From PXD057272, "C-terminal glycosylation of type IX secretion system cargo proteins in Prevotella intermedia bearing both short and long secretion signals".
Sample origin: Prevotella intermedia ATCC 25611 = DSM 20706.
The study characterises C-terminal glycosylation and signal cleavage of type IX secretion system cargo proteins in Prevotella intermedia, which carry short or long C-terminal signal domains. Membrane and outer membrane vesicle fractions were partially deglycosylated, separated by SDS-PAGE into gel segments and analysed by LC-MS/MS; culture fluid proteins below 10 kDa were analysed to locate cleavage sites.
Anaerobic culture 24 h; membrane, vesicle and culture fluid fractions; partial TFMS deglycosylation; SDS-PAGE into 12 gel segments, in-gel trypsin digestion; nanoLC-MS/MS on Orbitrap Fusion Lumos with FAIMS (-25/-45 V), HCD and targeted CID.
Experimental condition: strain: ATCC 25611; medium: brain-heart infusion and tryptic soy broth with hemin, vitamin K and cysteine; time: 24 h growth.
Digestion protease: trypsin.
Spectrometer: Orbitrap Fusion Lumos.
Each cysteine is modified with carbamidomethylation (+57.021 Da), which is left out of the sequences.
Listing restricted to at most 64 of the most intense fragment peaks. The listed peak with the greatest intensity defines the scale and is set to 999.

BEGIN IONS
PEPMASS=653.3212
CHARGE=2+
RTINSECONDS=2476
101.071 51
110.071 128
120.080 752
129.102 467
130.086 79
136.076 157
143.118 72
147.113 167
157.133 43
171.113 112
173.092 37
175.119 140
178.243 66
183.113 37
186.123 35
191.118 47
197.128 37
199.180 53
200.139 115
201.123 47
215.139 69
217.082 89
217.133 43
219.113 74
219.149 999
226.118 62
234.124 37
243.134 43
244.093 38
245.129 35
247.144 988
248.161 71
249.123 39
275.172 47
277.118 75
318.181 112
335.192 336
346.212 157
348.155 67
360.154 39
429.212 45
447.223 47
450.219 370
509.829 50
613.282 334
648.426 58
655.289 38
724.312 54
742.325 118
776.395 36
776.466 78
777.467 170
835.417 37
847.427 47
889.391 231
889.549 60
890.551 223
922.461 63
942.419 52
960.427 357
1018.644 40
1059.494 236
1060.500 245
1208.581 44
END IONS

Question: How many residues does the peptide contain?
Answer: It has 11 residues.

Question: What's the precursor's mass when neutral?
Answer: With 1.00728 as the proton mass, (m/z − 1.00728) × 2 = 1304.628 Da.

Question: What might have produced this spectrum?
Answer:
#1 VFVAFEYN[+0.9840]STK (99%)

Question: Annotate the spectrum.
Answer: 219.149 is a2+; 247.144 is b2+; 120.080 is imm. F; 129.102 is y1-H2O+; 450.219 is y4+; 960.427 is y8+; 335.192 is y3+; 613.282 is y5+; 1060.500 is y9+ 13C; 1059.494 is y9+; 889.391 is y7+; 147.113 is y1+; 136.076 is imm. Y; 346.212 is b3+; 742.325 is y6+; 318.181 is internal FVA; 171.113 is internal VA; 130.086 is y1-NH3+; 277.118 is internal FE; 219.113 is internal AF; 143.118 is internal VA-CO; 248.161 is y2+; 348.155 is internal AFE; 724.312 is y6-H2O+; 942.419 is y8-H2O+; 447.223 is internal VAFE; 191.118 is internal AF-CO; 249.123 is internal FE-CO

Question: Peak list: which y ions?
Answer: y1, y2, y3, y4, y5, y6, y7, y8 and y9.

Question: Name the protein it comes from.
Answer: DNA-binding protein (CTI18_08555, A0A2G8ICX1), residues 302 to 312; number of other genes with the same peptide: 6.

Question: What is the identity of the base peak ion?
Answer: Ion a2+ is the peak at m/z 219.149: the first 2 residues (VF), charge 1+, minus CO.